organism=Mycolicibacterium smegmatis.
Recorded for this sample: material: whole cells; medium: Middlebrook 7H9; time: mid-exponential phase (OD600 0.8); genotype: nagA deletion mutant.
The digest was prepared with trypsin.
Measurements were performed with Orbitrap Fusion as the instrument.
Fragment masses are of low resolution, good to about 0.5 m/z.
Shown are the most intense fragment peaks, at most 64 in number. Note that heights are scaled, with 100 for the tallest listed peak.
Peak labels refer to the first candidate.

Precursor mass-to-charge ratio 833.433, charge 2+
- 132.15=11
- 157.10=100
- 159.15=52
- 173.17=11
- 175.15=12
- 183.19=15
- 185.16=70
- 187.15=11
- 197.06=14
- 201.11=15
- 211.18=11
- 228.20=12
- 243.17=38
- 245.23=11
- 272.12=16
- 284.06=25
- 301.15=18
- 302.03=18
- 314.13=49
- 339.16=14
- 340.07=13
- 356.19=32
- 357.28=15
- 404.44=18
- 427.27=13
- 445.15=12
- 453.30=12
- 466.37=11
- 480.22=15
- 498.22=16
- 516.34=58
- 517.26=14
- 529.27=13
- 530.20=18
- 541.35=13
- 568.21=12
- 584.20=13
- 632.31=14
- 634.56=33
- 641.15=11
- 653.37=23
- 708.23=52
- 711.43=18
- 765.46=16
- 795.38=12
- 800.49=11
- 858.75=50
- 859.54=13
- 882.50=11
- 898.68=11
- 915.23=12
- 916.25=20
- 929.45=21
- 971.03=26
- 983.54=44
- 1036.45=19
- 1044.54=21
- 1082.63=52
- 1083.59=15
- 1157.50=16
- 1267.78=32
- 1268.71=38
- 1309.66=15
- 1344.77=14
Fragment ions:
y1 +R	175.15
y4 +SAA	404.44
y6 +LD	632.31
y7 +Y	795.38
y8 +S	882.50
y9 +T	983.54
y10 +V	1082.63
y12 +NI	1309.66
b5	584.20
y1-18	157.10
y2-18	228.20
b3-18	339.16
b4-18	453.30
W immonium	159.15
y10 iso1	1083.59
Best candidate: VAWNIVTSYLDSAAR [0.99]
PTMs: none; Chemical formula: C75H116N20O23; Theoretical neutral mass: 1664.8522 Da; Cleavages seen: 8 of 14; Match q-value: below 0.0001; Order not shown by the fragments: V1-W3, N4-I5, L10-D11, S12-A14